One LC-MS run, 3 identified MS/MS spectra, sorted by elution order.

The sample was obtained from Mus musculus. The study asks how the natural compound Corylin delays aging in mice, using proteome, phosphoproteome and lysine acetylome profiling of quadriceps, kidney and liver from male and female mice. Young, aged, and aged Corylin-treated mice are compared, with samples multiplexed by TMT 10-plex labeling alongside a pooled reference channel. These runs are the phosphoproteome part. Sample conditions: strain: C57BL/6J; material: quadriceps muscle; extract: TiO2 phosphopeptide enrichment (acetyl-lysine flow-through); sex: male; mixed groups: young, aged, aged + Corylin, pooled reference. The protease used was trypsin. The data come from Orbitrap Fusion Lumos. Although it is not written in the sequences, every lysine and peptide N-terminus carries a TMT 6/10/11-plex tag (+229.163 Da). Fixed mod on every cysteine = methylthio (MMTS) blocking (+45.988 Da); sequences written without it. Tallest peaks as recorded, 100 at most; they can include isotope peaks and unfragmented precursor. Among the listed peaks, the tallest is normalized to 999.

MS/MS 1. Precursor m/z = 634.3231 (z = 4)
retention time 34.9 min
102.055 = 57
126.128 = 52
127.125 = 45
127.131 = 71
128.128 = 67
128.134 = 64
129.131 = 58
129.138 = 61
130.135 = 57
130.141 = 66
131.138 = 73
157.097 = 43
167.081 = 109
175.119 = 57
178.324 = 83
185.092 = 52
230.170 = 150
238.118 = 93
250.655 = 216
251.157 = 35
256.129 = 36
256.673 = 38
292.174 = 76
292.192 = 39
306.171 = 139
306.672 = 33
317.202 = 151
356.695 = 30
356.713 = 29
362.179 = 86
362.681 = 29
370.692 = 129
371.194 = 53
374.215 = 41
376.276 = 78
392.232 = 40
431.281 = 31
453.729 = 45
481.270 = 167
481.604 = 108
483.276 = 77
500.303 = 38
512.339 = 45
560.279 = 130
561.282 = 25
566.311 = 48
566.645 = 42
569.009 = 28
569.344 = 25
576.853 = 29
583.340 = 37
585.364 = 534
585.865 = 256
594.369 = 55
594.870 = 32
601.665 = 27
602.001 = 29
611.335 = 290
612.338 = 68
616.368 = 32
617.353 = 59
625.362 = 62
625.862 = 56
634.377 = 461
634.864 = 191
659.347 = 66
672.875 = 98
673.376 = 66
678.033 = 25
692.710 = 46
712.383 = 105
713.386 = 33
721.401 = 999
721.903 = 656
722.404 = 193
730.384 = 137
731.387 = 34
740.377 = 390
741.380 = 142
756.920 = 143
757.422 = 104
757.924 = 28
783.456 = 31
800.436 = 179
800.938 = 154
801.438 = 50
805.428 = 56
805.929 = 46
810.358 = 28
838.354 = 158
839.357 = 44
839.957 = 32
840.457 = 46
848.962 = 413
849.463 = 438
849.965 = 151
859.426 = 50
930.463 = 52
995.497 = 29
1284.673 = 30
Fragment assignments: 721.40 (y12++), 721.90 (y12++ isotope), 849.46 (y15++ isotope), 848.96 (y15++), 740.38 (b5-H3PO4), 611.34 (b4-H3PO4), 722.40 (y12++ 2nd isotope), 800.44 (y14++), 481.27 (y12+++), 838.35 (b5), 800.94 (y14++ isotope), 317.20 (b1), 849.97 (y15++ 2nd isotope), 230.17 (intact tag), 756.92 (y13++), 741.38 (b5-H3PO4 isotope), 730.38 (y7), 560.28 (y5), 167.08 (int. PS-H2O), 481.60 (y12+++ isotope), 757.42 (y13++ isotope), 672.88 (y11++), 238.12 (int. PSA-H2O), 483.28 (b3-H3PO4), 131.14 (reporter ion), 127.13 (reporter ion), 612.34 (b4-H3PO4 isotope), 128.13 (reporter ion), 130.14 (reporter ion), 673.38 (y11++ isotope), 659.35 (y6), 128.13 (reporter ion), 129.14 (reporter ion), 129.13 (reporter ion), 102.06 (imm E), 175.12 (y1), 130.14 (reporter ion), 371.19 (int. AEAV), 185.09 (int. PS), 930.46 (y9), 126.13 (reporter ion), 859.43 (y8), 801.44 (y14++ 2nd isotope), 566.31 (y15+++), 840.46 (y15-NH3++), 127.13 (reporter ion), 512.34 (int. PGK), 839.36 (b5 isotope), 157.10 (int. VG), 566.65 (y15+++ isotope), 374.22 (y3), 256.13 (int. PSA), 731.39 (y7 isotope), 839.96 (y15-H2O++), 783.46 (int. PGKAEA), 995.50 (b8-H3PO4), 757.92 (y13++ 2nd isotope), 810.36 (a5), 561.28 (y5 isotope)
Candidate: SPS[+79.9663]QEPSAPGKAEAVGEQAR
Confidence: probable, 95%
Chemical formula: C98[13C]8H175N28[15N]2O39P | Cleavages seen: 13 of 19 | Species: Mus musculus

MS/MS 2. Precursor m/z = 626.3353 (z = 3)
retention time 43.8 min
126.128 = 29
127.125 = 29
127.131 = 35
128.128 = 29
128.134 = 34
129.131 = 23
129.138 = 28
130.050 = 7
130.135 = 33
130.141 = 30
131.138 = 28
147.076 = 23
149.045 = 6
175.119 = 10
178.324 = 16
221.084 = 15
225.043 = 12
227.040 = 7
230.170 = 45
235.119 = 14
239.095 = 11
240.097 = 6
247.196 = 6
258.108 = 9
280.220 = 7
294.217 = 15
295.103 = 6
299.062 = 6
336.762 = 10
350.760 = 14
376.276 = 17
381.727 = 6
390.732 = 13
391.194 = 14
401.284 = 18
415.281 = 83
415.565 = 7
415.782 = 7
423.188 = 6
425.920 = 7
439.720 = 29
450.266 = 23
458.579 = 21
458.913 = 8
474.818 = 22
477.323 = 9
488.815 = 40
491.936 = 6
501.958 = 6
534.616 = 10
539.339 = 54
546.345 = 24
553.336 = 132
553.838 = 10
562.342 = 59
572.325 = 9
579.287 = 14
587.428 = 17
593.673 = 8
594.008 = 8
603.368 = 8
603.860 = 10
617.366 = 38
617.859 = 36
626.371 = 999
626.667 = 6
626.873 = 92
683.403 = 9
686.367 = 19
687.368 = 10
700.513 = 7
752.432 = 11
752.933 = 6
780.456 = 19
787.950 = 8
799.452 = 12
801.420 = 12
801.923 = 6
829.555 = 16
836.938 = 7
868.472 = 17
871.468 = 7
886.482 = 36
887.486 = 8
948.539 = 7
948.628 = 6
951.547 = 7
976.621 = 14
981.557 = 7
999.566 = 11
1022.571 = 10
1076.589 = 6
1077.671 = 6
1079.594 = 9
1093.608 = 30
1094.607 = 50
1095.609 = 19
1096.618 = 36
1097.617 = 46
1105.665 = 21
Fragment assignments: 1097.62 (b10 isotope), 230.17 (intact tag), 1096.62 (b10), 886.48 (b8), 127.13 (reporter ion), 128.13 (reporter ion), 130.14 (reporter ion), 130.14 (reporter ion), 439.72 (y5++), 127.13 (reporter ion), 126.13 (reporter ion), 128.13 (reporter ion), 129.14 (reporter ion), 131.14 (reporter ion), 546.35 (y3-H3PO4), 129.13 (reporter ion), 686.37 (b6), 780.46 (y5-H3PO4), 376.28 (y1), 868.47 (b8-H2O), 391.19 (y4++), 390.73 (y5-H3PO4++), 799.45 (b7), 999.57 (b9), 687.37 (b6 isotope), 572.33 (b4), 683.40 (y4-H3PO4), 477.32 (y2), 593.67 (precursor-H3PO4+++), 594.01 (precursor-H3PO4+++ isotope), 887.49 (b8 isotope), 981.56 (b9-H2O)
Candidate: GAVDGGLSIPHS[+79.9663]TK
Confidence: confident, 98%
Chemical formula: C73[13C]8H136N19[15N]2O27P | Cleavages seen: 8 of 13 | Species: Mus musculus

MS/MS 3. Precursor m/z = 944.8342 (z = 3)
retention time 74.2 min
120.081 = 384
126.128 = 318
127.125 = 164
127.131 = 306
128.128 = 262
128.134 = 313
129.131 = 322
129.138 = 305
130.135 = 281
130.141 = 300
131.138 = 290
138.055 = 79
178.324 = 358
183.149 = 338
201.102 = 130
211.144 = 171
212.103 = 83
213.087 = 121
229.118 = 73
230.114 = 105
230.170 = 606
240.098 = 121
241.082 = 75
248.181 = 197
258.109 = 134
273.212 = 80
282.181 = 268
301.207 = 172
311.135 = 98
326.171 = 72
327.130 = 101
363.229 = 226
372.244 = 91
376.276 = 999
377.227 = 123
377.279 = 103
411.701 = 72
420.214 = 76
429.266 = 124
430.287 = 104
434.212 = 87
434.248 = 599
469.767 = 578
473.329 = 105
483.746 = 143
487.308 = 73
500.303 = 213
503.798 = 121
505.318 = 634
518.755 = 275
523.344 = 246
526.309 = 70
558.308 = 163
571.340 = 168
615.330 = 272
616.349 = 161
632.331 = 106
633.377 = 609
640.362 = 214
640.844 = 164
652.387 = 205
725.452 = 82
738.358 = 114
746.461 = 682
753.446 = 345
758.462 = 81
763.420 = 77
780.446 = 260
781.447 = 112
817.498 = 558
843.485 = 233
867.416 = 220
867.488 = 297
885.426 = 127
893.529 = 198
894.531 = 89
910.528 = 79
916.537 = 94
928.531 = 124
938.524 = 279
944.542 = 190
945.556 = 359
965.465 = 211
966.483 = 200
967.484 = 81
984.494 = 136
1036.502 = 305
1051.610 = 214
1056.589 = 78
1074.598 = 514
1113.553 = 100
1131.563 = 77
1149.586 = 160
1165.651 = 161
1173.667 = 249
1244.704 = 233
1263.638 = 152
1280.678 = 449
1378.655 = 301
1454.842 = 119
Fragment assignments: 376.28 (y1), 746.46 (y4), 505.32 (y2), 633.38 (y3), 230.17 (intact tag), 817.50 (y5), 1074.60 (y7), 1280.68 (b11-H3PO4), 753.45 (b6-H3PO4), 183.15 (int. PI-CO), 129.13 (reporter ion), 126.13 (reporter ion), 128.13 (reporter ion), 127.13 (reporter ion), 1036.50 (b8), 129.14 (reporter ion), 1378.66 (b11), 130.14 (reporter ion), 867.49 (b7-H3PO4), 131.14 (reporter ion), 130.14 (reporter ion), 938.52 (b8-H3PO4), 282.18 (int. PIA), 128.13 (reporter ion), 1173.67 (y8), 1244.70 (y9), 1051.61 (b9-H3PO4), 640.36 (b5-H3PO4), 500.30 (b3), 965.47 (b7), 301.21 (b1), 211.14 (int. PI), 571.34 (b4), 127.13 (reporter ion), 616.35 (y3-NH3), 1165.65 (b10-H3PO4), 1149.59 (b9), 1263.64 (b10), 258.11 (int. EQ), 928.53 (y6-NH3), 213.09 (int. DP), 240.10 (int. EQ-H2O), 1454.84 (y11), 230.11 (int. EQ-CO), 377.28 (y1 isotope), 327.13 (int. NDP), 372.24 (b2), 273.21 (a1), 1056.59 (y7-H2O), 229.12 (int. VE), 487.31 (y2-H2O), 326.17 (int. DPI)
Candidate: AAQAS[+79.9663]LNALNDPIAVEQALQEK
Confidence: confident, 99%
Chemical formula: C114[13C]8H205N30[15N]2O42P | Cleavages seen: 17 of 21 | Species: Mus musculus